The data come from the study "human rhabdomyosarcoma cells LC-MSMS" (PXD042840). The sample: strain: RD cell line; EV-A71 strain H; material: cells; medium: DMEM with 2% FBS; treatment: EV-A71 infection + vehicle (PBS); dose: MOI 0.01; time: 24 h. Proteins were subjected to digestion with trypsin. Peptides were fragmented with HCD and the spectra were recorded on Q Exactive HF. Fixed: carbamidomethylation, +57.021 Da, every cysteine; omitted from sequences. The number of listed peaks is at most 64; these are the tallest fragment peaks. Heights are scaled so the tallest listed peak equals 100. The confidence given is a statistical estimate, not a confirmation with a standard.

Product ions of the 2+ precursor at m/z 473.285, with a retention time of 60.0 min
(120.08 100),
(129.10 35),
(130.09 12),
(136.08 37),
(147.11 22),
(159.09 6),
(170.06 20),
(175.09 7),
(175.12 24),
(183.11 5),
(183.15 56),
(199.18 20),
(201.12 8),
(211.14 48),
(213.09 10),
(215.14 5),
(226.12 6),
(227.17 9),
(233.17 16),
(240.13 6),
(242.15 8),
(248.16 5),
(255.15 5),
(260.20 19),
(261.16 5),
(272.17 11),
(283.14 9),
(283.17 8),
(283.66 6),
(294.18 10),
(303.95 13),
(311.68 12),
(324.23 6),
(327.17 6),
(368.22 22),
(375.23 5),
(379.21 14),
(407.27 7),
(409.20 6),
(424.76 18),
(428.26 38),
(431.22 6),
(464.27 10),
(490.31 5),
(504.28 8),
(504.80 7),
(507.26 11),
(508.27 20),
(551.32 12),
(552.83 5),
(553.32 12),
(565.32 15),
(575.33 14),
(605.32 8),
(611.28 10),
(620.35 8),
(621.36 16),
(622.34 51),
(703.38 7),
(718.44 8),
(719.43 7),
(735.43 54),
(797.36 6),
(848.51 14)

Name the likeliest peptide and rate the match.
PLLGHGVPR
Conf.: 0.99

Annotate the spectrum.
y1 at 175.12 | y2 at 272.17 | y4 at 428.26 | y5 at 565.32 | y5 2+ at 283.17 | y6 at 622.34 | y6 2+ at 311.68 | y7 at 735.43 | y7 2+ at 368.22 | y8 at 848.51 | y8 2+ at 424.76 | b2 at 211.14 | b3 at 324.23 | b6 at 575.33 | y2-NH3 at 255.15 | y6-NH3 at 605.32 | a2 at 183.15 | internal-LL-CO at 199.18 | internal-LL at 227.17

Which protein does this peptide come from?
WW domain-binding protein 11 (WBP11, Q9Y2W2), residues 184 to 192.